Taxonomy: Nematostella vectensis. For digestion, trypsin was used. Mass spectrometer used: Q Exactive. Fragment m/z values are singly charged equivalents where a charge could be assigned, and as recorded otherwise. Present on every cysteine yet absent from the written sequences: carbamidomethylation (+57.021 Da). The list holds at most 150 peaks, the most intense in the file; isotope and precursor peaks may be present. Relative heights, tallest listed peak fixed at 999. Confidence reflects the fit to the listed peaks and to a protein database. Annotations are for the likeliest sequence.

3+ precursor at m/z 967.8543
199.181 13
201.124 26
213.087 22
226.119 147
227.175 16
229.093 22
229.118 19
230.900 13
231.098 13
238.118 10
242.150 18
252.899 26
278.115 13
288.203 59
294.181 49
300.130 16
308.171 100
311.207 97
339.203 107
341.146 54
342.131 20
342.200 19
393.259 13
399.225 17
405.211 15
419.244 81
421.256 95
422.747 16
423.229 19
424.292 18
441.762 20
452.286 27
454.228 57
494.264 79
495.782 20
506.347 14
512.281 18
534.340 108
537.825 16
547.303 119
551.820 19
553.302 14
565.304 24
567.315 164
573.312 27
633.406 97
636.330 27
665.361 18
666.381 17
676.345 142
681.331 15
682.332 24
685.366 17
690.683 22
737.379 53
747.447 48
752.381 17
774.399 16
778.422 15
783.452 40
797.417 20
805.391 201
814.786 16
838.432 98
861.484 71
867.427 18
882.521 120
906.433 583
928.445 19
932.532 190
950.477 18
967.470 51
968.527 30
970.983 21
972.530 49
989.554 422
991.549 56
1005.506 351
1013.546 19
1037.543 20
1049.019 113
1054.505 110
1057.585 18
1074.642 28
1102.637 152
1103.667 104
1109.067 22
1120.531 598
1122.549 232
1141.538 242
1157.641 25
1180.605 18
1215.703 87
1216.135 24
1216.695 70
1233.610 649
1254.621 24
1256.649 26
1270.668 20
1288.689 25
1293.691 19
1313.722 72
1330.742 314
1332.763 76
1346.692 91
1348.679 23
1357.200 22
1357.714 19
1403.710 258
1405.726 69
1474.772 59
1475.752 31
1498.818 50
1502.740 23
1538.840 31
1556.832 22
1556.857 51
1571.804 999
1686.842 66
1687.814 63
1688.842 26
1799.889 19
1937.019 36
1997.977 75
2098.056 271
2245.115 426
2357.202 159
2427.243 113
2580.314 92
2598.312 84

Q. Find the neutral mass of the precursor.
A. The m/z less the proton mass (1.00728), all multiplied by 3, is 2900.541 Da.

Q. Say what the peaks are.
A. y2 +IR 288.20 | y3 +M 419.24 | y4 +Q 547.30 | y5 +E 676.35 | y6 +E 805.39 | y7 +T 906.43 | y8 +V 1005.51 | y9 +D 1120.53 | y10 +L 1233.61 | y11 +L 1346.69 | y12 +G 1403.71 | y13 +A 1474.77 | y14 +P 1571.80 | y15 +D 1686.84 | y16 +L 1799.89 | b3 +GLH 308.17 | b4 +I 421.26 | b5 +L 534.34 | b6 +V 633.41 | b7 +N 747.45 | b8 +N 861.48 | b9 +A 932.53 | b10 +G 989.55 | b11 +I 1102.64 | b11^2+ 551.82 | b12 +L 1215.70 | b13 +D 1330.74 | b15 +PA 1498.82 | b16^2+ +G 778.42 | y24-H2O^2+ 1288.69 | y25-H2O^2+ 1357.20 | b10-NH3 972.53 | b13-NH3 1313.72 | b16-NH3 1538.84 | b18-H2O^2+ 882.52 | a4 393.26 | a5 506.35 | a11 1074.64 | int(IL-CO) 199.18 | int(VT) 201.12 | int(DP) 213.09 | int(PAG) 226.12 | int(IL) 227.18 | int(NN) 229.09 | int(LD) 229.12 | int(TE) 231.10 | int(AGI) 242.15 | int(NNA) 300.13 | int(PAGL) 339.20 | int(DPAG) 341.15 | int(ILD) 342.20 | int(GILD) 399.23 | int(PAGLL) 452.29 | int(PAGLLD) 567.32

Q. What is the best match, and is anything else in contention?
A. GLHILVNNAGILDPAGLLDVTEEQMIR
Confidence: 99%
Alternative assignments: none in contention

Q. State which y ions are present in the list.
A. y2, y3, y4, y5, y6, y7, y8, y9, y10, y11, y12, y13, y14, y15 and y16.

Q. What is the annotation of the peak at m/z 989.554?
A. m/z 989.554 is b10: the first 10 residues (GLHILVNNAG), charge 1+.

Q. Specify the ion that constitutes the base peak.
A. The annotation at m/z 1571.804 is y14, which stands for the last 14 residues (PAGLLDVTEEQMIR), charge 1+.